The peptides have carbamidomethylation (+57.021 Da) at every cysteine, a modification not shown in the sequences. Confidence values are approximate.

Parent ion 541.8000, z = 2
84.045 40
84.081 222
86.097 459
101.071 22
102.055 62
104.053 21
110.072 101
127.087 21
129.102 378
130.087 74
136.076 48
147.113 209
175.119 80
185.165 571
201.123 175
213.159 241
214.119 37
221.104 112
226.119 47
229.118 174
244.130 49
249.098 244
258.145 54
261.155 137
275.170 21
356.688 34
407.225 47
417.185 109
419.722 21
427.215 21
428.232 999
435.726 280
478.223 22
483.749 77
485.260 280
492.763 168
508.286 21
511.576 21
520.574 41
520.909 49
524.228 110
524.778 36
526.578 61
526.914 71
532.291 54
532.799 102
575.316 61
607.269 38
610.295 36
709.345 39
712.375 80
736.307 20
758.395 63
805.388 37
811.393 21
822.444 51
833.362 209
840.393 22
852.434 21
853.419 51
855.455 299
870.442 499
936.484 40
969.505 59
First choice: IVGTHNTVNK - 99%
Modified residues: none | Elemental formula: C46H79N15O15 | Monoisotopic mass: 1081.5880 Da | Matched intensity: 55% | Order taken from the database: G3-T4, N6-V8
Fragment assignments:
* 185.165 = a2
* 870.442 = y8
* 86.097 = imm(L/I)
* 129.102 = y1-H2O
* 485.260 = y9^2
* 435.726 = y8^2
* 213.159 = b2
* 84.081 = imm(K-NH3)
* 147.113 = y1
* 201.123 = int(TV)
* 261.155 = y2
* 532.799 = precursor-H2O^2
* 110.072 = imm(H)
* 712.375 = y6
* 130.087 = y1-NH3
* 575.316 = y5
* 969.505 = y9
* 258.145 = int(VGT)
* 853.419 = y8-NH3
* 822.444 = b8
* 244.130 = y2-NH3
* 936.484 = b9
* 214.119 = int(VN)
* 356.688 = y6^2
* 852.434 = y8-H2O
* 427.215 = y8-NH3^2
* 508.286 = b5

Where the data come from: The sample originates from Homo sapiens. Experimental condition: material: glioblastoma cell line cells. Fragmentation used: HCD.